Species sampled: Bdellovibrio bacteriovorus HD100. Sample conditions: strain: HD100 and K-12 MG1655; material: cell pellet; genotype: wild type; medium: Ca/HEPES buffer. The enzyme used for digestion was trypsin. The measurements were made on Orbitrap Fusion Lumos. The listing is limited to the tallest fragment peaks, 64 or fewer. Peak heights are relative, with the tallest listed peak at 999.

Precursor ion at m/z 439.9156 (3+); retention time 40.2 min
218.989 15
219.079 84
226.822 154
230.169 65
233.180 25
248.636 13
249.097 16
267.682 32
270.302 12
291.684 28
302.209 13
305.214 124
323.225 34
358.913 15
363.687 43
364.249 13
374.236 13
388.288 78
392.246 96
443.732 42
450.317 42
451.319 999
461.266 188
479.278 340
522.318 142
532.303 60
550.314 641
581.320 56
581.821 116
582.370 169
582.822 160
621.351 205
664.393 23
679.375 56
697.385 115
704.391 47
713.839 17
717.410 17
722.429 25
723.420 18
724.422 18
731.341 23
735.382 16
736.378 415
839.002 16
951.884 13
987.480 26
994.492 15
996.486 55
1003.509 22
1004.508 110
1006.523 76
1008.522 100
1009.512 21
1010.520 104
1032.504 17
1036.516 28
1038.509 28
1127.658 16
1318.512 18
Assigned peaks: 451.32 (y1) | 550.31 (b3) | 736.38 (b5) | 479.28 (b2) | 621.35 (b4) | 461.27 (b2-H2O) | 522.32 (a3) | 305.21 (cleaved tag) | 697.39 (y3) | 392.25 (b1) | 532.30 (b3-H2O) | 679.38 (y3-H2O) | 291.68 (y2++) | 364.25 (a1)
Best hit: [TMTpro]-SSAADMK[TMTpro] (confidence 0.99)
PTMs: a TMTpro tag on the N-terminus and a TMTpro tag on K7; Formula: C43[13C]14H98N10[15N]4O18S; Theoretical neutral mass: 1316.7255 Da; Precursor error: -0.4 ppm; Explained intensity: 62%; Bond coverage: 6 of 6; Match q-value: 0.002; Protein's organism: Bdellovibrio bacteriovorus; Observed mass: 1316.725 Da; Order not fixed by the main ion series: none